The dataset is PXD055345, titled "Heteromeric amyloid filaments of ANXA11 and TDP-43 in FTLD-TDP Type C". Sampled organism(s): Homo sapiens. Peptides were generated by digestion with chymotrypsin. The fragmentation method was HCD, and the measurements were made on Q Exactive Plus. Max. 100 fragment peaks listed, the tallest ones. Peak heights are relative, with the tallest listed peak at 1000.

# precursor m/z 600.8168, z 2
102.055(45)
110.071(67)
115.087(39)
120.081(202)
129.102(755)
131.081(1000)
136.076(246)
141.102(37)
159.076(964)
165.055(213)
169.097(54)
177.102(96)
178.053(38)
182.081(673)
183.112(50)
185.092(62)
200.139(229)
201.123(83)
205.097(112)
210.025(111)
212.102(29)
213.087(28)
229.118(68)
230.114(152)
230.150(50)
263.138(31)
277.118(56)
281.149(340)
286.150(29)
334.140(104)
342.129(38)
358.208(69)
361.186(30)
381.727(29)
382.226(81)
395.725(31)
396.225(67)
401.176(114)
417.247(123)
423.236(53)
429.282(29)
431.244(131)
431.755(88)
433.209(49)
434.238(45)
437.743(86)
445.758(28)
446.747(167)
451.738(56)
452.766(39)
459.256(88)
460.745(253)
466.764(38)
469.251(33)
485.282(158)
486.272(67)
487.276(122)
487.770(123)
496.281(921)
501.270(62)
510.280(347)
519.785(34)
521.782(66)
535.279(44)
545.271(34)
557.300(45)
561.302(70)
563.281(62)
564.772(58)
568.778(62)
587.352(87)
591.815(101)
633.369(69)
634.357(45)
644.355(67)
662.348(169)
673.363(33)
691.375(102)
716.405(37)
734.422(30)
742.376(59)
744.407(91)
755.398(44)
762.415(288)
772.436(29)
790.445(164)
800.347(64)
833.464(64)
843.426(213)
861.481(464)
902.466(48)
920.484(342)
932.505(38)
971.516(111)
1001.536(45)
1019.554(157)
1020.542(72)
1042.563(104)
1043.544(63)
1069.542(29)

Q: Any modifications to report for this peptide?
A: The answer is no.

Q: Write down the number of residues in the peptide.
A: Length: 11 residues.

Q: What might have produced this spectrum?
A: SAAKTKGFEVY
Estimated confidence: confident, 98%

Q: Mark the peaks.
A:
ion	m/z
E immonium	102.055
F immonium	120.081
a2	131.081
Y immonium	136.076
b2	159.076
int GF-28	177.102
y1	182.081
int AK	200.139
int EV-28	201.123
int GF	205.097
b3-18	212.102
int EV	229.118
b3	230.114
int KT	230.150
y2-18	263.138
int FE	277.118
y2	281.149
int GFE	334.140
b4	358.208
b8(2+)	396.225
int AKTK	429.282
int GFEV	433.209
int TKGF	434.238
b9-18(2+)	451.738
b5	459.256
b9(2+)	460.745
b10-18(2+)	501.270
b10(2+)	510.280
y9(2+)	521.782
y10(2+)	557.300
b6	587.352
parent-18(2+)	591.815
y6	742.376
y7	843.426
b9-18	902.466
b9	920.484
y8	971.516
b10-18	1001.536
b10	1019.554
y9	1042.563

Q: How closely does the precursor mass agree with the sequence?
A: From the calculated m/z, 600.8166, an error of +0.3 ppm follows.

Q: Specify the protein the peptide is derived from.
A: YLP motif-containing protein 1 (YLPM1, P49750), residues 1946 to 1956.

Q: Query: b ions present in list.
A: b2, b3, b4, b5, b6, b8, b9 and b10.